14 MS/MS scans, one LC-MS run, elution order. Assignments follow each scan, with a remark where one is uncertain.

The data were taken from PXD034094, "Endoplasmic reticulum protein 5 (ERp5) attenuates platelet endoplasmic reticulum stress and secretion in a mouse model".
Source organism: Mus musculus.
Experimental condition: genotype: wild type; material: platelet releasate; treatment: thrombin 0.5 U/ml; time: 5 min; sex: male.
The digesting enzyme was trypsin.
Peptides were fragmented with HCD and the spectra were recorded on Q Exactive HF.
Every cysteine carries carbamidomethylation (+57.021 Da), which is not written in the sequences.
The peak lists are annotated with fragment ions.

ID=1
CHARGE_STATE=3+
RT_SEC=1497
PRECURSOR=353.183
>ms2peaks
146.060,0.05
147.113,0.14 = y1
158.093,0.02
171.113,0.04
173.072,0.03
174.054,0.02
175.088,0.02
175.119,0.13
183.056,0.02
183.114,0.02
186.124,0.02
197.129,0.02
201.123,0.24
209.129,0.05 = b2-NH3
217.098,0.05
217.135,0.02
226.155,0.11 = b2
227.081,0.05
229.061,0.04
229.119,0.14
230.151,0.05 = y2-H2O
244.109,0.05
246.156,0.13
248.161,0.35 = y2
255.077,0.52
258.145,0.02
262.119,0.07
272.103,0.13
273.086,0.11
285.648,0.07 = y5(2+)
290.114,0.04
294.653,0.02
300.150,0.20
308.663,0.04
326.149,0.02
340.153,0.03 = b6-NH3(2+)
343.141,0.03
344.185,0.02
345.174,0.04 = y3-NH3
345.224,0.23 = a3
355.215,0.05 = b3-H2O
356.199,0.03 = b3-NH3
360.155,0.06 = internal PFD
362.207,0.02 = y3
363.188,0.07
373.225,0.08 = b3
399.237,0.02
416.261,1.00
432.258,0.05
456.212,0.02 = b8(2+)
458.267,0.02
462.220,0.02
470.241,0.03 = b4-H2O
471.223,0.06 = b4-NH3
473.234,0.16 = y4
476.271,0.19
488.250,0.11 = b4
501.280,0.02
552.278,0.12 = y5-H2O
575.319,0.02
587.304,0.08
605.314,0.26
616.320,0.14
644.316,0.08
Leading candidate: KPFDPE[Dehydrated]NTK, highly likely, 85%
Calculated mass: 1056.5240 Da

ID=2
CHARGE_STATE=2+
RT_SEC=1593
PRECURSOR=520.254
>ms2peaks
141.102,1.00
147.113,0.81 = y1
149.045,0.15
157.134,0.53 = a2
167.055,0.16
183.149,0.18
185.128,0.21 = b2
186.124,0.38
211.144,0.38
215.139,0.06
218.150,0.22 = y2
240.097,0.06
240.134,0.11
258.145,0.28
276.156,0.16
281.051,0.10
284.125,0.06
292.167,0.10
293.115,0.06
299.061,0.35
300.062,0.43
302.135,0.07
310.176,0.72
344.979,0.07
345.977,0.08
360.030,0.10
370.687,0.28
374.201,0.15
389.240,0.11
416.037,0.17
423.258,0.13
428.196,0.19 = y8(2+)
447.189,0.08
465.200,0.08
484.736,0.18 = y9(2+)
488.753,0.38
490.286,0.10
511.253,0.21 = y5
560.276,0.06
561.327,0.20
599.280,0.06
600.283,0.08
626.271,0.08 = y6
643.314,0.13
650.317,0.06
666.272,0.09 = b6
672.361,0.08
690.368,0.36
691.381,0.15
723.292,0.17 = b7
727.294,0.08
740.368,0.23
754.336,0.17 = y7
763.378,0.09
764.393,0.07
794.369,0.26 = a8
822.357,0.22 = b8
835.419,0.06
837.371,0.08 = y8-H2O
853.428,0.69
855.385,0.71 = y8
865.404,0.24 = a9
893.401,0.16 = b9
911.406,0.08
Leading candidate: ALTQDDGVAK + a sodium ion in place of a proton (+21.982 Da) (site open), highly likely, 90%

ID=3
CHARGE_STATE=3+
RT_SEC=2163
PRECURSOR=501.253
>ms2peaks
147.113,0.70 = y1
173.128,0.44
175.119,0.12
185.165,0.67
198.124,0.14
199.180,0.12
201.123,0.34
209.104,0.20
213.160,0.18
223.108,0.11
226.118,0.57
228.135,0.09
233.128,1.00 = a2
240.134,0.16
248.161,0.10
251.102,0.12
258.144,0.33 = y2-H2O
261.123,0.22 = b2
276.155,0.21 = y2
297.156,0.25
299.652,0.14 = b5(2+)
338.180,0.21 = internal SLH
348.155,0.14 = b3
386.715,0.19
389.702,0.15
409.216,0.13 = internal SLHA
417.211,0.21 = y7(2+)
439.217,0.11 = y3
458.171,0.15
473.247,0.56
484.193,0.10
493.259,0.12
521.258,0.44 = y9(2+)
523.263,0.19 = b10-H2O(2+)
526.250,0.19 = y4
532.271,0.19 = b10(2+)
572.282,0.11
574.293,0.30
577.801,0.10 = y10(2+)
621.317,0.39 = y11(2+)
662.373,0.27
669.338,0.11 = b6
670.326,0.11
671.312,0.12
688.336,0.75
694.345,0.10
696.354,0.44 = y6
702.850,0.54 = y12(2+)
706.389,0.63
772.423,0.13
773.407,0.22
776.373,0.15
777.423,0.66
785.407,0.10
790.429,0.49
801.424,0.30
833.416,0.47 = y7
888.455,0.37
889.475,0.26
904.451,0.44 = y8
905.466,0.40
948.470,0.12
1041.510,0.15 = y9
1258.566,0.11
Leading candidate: PYSLHAHGLSYEK, almost certain, 99%
Calculated mass: 1500.7361 Da

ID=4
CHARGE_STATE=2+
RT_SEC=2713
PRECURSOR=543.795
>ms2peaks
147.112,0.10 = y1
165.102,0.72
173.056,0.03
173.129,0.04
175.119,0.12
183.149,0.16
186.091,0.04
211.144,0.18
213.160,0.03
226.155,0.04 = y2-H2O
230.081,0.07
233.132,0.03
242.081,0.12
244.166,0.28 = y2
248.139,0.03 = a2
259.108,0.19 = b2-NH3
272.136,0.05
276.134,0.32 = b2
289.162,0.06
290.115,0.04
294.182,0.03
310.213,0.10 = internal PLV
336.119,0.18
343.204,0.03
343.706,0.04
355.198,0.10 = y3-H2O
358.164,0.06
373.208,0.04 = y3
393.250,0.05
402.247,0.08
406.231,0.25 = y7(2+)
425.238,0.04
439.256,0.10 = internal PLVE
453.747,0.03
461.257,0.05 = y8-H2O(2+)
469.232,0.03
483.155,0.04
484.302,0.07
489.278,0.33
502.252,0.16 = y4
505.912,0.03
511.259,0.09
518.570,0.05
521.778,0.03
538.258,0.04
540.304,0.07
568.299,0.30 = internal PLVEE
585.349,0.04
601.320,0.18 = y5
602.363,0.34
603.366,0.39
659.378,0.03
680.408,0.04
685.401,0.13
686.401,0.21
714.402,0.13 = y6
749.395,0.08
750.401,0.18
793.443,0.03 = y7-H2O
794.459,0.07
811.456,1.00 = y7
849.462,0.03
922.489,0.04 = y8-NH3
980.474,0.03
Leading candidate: FQPLVEEPK, almost certain, 99%
Calculated mass: 1085.5757 Da
Termini: one end was not made by the enzyme

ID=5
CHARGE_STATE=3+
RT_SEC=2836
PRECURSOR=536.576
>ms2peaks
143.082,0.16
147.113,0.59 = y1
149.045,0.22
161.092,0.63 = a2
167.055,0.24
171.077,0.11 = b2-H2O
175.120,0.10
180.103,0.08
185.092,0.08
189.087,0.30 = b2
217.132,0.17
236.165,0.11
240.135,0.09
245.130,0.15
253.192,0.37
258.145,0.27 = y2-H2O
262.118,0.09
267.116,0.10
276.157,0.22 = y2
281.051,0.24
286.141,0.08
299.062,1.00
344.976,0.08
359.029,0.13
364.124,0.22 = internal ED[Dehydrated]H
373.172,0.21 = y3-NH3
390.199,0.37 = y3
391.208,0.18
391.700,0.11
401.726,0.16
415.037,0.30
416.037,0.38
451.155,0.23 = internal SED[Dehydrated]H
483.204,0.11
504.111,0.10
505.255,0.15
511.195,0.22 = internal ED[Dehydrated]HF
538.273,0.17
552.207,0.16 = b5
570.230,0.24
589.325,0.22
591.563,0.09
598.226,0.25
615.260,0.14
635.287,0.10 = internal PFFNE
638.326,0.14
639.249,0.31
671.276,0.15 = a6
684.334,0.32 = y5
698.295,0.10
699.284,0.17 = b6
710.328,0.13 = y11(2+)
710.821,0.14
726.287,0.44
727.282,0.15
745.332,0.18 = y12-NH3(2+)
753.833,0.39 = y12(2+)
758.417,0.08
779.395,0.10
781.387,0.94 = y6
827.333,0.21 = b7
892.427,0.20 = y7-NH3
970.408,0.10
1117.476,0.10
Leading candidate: TSED[Dehydrated]HFQPFFNEK, about even, 50%; or TSE[Dehydrated]DHFQPFFNEK, less likely, 35%

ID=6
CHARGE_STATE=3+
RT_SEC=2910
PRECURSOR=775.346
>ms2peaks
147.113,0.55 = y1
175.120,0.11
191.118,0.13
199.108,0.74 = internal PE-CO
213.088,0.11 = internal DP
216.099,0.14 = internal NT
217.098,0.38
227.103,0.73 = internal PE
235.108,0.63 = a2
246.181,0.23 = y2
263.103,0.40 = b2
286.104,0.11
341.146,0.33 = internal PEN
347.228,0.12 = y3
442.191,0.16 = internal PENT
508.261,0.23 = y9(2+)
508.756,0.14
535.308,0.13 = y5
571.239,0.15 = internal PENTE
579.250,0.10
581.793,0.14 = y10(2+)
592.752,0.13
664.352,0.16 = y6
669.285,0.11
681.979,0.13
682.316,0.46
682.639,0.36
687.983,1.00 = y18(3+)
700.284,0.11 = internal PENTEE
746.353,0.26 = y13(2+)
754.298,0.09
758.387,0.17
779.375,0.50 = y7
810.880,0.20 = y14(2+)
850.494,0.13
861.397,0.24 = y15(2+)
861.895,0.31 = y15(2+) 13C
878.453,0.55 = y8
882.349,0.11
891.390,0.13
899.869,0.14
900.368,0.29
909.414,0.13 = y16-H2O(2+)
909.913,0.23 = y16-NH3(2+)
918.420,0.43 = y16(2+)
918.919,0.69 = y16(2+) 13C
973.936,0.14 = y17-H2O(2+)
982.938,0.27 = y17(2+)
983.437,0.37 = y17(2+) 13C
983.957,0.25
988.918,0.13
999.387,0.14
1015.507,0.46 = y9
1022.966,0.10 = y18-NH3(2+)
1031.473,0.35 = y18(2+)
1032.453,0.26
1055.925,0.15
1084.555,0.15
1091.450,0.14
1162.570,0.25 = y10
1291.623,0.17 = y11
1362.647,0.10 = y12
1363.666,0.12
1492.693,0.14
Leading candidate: FDPENTEEAEFHVDESTTVK, almost certain, 99%
Calculated mass: 2323.0128 Da
Termini: one end was not made by the enzyme

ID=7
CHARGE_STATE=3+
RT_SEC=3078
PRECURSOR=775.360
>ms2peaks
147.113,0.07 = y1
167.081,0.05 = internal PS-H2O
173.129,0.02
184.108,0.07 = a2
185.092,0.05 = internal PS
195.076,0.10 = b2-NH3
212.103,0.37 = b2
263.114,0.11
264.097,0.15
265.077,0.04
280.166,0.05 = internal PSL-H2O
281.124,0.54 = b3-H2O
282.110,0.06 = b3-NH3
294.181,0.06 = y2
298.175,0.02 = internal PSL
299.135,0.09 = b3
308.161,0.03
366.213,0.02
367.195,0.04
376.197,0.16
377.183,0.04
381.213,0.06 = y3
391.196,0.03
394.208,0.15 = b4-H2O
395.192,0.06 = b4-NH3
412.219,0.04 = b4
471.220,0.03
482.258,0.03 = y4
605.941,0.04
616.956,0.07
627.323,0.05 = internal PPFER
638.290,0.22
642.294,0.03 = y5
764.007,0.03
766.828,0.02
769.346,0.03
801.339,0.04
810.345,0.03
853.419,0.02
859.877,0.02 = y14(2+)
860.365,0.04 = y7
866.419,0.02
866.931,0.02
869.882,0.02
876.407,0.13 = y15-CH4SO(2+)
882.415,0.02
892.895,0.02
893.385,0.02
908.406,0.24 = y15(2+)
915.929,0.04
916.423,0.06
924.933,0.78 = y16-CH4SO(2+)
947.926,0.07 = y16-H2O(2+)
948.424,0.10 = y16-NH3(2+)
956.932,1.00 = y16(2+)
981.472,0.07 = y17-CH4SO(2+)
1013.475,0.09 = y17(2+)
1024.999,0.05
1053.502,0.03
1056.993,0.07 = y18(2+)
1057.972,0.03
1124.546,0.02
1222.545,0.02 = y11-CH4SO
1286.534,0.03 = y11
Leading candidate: NPSLPPFERPEAEAM[Oxidation]CTSFK, almost certain, 99%
Calculated mass: 2323.0613 Da
Termini: one end was not made by the enzyme

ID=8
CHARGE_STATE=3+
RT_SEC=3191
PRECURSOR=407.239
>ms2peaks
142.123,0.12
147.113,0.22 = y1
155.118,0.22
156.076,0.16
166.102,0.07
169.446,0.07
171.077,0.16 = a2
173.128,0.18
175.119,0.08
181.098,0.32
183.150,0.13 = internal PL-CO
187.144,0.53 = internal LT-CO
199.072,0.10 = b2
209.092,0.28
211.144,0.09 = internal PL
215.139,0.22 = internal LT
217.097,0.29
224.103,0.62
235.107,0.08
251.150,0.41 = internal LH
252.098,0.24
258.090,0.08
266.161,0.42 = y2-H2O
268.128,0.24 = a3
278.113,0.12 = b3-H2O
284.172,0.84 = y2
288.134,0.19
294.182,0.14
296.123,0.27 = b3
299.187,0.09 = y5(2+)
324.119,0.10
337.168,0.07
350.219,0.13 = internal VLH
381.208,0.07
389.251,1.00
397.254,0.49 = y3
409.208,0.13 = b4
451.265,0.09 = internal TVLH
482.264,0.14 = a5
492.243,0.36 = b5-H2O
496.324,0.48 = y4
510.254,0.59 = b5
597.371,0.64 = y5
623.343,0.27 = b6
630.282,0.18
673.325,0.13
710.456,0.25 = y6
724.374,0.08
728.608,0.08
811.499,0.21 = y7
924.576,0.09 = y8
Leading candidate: D[Dehydrated]TPLTLTVLHK, about even, 45%; or DT[Dehydrated]PLTLTVLHK, about even, 40%

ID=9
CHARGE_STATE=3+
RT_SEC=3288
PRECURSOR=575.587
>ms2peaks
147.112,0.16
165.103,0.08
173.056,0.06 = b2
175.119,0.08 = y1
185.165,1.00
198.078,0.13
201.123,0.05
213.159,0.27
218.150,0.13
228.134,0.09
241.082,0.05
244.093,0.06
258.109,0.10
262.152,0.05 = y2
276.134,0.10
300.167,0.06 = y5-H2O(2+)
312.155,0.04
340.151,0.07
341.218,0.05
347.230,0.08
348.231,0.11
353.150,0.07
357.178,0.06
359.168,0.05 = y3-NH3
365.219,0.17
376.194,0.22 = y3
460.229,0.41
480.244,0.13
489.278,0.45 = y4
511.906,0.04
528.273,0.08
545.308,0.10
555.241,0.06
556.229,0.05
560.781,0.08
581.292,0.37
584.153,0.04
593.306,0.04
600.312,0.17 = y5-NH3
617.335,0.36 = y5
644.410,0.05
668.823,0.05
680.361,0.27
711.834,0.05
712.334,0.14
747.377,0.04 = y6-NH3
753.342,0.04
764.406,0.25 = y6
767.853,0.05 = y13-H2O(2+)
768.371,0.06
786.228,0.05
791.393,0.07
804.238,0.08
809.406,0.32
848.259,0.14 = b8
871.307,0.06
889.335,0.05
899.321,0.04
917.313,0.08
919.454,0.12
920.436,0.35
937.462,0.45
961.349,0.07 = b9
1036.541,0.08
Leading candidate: GDQSTDYGIFQINSR plus an aluminium ion in place of three protons (+23.958 Da), site not determined, highly likely, 90%

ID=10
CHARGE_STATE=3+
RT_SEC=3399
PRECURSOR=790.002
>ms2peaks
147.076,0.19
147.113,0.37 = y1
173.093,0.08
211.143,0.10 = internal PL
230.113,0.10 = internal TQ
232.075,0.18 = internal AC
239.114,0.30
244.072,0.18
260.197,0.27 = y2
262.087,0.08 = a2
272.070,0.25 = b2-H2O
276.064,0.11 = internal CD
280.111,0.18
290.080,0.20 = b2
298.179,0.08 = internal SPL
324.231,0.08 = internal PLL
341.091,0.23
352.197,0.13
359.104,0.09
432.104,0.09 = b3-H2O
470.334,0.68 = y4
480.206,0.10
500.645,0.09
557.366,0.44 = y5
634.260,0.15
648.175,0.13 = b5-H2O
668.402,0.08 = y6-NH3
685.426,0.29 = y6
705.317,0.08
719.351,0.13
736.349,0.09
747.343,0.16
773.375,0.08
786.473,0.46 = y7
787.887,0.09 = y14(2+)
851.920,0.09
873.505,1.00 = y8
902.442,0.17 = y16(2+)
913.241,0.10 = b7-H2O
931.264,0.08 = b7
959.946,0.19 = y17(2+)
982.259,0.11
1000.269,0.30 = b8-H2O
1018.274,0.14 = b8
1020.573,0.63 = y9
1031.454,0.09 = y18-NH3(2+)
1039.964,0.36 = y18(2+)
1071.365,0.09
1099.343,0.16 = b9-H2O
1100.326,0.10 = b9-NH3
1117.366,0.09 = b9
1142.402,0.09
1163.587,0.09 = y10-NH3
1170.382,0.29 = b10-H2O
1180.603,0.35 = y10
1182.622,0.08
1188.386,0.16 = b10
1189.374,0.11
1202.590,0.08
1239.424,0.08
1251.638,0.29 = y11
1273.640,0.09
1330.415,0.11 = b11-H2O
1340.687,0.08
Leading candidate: ECCDTQDSVACFSTQSPLLK plus a sodium ion in place of a proton (+21.982 Da), site not determined, highly likely, 90%

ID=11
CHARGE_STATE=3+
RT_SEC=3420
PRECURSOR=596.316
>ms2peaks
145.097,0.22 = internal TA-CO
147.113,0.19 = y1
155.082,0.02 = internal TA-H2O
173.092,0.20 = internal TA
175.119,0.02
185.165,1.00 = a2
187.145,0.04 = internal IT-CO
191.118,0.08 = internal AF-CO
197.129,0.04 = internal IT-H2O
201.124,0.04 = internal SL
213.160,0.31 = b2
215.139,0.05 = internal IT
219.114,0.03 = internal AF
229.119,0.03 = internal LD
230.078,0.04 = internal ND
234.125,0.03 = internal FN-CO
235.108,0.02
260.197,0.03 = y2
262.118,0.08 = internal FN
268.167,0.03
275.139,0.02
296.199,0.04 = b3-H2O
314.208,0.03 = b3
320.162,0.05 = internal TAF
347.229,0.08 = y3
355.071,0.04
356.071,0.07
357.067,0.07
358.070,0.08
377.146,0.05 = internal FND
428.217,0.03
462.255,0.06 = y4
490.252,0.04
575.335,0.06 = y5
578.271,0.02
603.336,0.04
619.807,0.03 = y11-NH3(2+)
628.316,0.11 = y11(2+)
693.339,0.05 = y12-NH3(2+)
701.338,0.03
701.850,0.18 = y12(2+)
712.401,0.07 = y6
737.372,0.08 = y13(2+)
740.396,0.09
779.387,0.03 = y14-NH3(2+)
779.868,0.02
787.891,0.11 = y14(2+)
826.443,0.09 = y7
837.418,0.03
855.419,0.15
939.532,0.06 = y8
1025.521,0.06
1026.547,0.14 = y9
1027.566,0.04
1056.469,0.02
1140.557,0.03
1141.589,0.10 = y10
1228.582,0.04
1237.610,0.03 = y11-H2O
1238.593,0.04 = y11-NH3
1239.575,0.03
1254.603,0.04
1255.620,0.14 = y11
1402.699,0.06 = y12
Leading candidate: VITAFNDSLNHLDSLK, more likely than not, 75%

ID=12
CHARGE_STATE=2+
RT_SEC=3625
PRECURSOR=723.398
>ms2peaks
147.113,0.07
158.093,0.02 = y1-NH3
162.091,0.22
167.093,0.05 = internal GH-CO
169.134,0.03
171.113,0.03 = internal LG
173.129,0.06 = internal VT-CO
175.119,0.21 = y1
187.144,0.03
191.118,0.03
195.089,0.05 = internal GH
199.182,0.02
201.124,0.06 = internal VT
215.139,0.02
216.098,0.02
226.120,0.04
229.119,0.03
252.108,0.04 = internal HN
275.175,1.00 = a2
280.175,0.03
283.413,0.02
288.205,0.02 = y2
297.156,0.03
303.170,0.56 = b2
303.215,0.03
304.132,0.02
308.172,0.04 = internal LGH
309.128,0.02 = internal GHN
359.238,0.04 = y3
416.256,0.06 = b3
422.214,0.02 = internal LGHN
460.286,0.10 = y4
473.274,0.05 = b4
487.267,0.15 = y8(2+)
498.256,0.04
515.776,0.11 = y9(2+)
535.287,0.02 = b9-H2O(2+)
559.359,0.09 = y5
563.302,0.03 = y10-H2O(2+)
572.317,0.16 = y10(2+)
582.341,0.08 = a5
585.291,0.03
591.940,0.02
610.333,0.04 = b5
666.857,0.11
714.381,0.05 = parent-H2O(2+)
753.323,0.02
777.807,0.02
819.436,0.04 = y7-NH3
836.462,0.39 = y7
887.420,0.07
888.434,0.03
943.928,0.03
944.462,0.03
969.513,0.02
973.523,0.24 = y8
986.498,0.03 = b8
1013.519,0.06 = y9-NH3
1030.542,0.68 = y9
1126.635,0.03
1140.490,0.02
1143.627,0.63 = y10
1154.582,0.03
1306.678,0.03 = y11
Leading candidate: [Delta:H(2)C(2)]-LYLGHNYVTAIR, about even, 60%

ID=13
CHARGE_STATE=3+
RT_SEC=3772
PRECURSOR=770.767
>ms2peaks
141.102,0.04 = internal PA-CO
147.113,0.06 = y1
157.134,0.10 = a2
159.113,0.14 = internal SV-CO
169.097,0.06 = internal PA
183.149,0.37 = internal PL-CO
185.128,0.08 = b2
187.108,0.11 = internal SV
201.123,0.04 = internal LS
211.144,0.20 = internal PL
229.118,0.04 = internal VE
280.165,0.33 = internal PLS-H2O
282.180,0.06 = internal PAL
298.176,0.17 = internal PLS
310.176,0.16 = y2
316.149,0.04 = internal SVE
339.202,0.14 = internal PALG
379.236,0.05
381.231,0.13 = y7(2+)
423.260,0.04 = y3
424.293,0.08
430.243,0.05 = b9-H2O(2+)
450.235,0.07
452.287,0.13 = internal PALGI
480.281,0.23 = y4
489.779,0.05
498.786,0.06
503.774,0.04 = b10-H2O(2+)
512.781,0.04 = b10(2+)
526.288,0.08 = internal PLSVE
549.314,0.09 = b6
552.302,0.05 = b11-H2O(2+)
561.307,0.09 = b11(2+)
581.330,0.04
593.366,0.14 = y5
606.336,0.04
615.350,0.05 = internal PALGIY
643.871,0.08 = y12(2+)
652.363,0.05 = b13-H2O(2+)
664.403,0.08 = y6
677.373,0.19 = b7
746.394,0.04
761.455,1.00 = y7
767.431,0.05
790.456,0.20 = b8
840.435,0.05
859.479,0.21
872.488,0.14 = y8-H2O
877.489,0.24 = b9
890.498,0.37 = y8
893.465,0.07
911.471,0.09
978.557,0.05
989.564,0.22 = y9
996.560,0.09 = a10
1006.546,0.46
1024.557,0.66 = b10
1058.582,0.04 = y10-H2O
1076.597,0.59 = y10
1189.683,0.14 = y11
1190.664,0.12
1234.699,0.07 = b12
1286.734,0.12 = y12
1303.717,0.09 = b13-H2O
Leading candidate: LAGGLHQLSFPLSVEPALGIYK, almost certain, 99%
Calculated mass: 2309.2784 Da
Termini: one end was not made by the enzyme

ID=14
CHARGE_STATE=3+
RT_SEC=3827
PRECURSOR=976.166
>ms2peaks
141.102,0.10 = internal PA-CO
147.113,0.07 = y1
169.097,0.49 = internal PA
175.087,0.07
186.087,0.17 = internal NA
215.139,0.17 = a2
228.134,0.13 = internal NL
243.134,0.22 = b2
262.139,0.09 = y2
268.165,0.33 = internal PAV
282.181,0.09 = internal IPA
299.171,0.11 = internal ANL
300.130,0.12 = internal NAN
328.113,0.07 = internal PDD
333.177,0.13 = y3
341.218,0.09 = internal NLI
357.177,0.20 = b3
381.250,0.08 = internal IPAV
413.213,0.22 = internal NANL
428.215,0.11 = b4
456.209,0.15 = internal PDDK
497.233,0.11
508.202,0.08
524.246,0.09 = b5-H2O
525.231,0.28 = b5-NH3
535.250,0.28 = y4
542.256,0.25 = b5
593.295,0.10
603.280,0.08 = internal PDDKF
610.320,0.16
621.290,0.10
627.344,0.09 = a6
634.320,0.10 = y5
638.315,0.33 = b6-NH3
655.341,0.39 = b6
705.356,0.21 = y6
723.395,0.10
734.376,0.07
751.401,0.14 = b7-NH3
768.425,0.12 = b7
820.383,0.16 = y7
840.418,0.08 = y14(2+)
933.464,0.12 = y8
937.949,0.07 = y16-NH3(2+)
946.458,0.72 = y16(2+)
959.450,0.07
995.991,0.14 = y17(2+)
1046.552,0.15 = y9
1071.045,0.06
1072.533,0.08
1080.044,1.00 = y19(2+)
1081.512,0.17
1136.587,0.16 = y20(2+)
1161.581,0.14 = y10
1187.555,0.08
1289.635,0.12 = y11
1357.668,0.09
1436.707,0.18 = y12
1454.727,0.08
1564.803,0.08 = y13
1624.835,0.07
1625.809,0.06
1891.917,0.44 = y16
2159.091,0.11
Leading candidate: IENANLIPAVPDDKFQDLLDAVW[Oxidation]ADK, more likely than not, 75%